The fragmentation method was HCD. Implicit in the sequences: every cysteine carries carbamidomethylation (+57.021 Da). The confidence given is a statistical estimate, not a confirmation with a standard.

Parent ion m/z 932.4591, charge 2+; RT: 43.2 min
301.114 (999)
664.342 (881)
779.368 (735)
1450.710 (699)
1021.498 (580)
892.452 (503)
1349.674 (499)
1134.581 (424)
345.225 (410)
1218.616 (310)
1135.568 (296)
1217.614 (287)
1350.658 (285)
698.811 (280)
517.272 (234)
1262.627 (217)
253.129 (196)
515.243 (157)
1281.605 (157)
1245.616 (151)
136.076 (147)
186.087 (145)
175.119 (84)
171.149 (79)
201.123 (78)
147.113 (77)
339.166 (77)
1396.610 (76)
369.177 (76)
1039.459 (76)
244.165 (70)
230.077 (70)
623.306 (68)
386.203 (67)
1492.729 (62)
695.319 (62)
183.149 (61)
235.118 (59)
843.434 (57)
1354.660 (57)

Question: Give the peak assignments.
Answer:
- 175.119: y1 +R
- 345.225: y3 +LG
- 517.272: y5 +GD
- 664.342: y6 +F
- 779.368: y7 +N(+0.98)
- 892.452: y8 +I
- 1021.498: y9 +E
- 1134.581: y10 +L
- 1262.627: y11 +Q
- 1349.674: y12 +S
- 1450.710: y13 +T
- 186.087: b2 +AN
- 301.114: b3 +D
- 515.243: b5 +IT
- 1245.616: y11-NH3
- 623.306: y11-NH3^2
- 230.077: internal ND

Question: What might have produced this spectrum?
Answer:
* ANDITSQLEIN(+0.98)FGDLGR (very high, 99%)

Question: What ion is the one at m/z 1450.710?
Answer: At m/z 1450.710 the ion is y13, which denotes the last 13 residues (TSQLEINFGDLGR), charge 1+.

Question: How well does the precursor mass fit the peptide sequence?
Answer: Error in ppm: +1.4 (calculated m/z 932.4578).

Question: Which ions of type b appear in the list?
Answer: b2, b3 and b5.

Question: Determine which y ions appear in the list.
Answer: y1, y3, y5, y6, y7, y8, y9, y10, y11, y12 and y13.